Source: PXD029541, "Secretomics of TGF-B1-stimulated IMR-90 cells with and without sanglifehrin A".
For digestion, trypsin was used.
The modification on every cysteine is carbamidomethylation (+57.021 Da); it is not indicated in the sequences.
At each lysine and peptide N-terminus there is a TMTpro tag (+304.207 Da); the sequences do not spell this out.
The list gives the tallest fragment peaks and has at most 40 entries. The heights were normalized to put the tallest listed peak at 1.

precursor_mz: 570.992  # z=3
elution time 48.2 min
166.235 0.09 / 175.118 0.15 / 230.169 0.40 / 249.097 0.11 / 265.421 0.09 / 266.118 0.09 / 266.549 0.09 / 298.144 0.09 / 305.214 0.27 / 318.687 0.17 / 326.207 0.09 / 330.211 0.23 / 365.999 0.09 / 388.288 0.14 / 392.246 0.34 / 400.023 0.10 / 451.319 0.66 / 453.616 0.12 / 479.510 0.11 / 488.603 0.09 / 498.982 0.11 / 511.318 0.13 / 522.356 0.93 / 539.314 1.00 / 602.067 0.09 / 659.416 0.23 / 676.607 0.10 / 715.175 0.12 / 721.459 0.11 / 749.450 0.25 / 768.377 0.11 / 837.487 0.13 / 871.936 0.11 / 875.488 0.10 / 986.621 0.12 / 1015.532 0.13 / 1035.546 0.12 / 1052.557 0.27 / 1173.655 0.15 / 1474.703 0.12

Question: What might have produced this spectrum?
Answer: SFPLSSEHAK
Match confidence: 99%

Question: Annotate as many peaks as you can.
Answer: 305.214 [intact tag] | 330.211 [y3²⁺] | 392.246 [b1] | 451.319 [y1] | 511.318 [a2] | 522.356 [y2] | 539.314 [b2] | 659.416 [y3] | 721.459 [a4] | 749.450 [b4] | 875.488 [y5] | 1052.557 [b7]

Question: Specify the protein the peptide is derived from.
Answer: Cadherin-2 (CDH2, P19022), residues 92 to 101.

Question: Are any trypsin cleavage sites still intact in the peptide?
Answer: Zero.

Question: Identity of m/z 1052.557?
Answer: The peak at m/z 1052.557 is assigned to b7, which represents the first 7 residues (SFPLSSE), charge 1+.